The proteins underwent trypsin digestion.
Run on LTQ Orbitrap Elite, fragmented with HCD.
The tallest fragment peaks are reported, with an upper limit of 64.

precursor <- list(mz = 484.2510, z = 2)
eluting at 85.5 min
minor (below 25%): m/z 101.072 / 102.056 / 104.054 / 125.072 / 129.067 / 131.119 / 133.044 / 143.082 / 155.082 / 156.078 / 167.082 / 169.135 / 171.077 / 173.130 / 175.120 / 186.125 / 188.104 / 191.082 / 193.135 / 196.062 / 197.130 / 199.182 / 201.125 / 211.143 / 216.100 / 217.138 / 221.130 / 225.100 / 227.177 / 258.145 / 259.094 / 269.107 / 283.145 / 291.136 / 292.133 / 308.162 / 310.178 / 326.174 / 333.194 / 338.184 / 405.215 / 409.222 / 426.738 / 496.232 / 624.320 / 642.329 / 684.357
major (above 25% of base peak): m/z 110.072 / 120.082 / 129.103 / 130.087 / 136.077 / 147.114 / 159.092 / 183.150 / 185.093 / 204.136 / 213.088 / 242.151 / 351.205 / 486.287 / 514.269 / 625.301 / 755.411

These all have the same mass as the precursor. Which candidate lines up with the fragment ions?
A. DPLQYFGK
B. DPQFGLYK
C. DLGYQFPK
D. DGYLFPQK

The answer is A.

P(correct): 99%
Explained peaks: imm. Q 101.072, imm. F 120.082, y1-H2O 129.103, y1-NH3 130.087, imm. Y 136.077, y1 147.114, a2 185.093, y2-H2O 186.125, y2 204.136, b2 213.088, LQ internal 242.151, QY internal 292.133, b3-H2O 308.162, b3 326.174, y3-H2O 333.194, y3 351.205, LQY internal 405.215, y7++ 426.738, y4 514.269, y5-NH3 625.301, y5 642.329, y6 755.411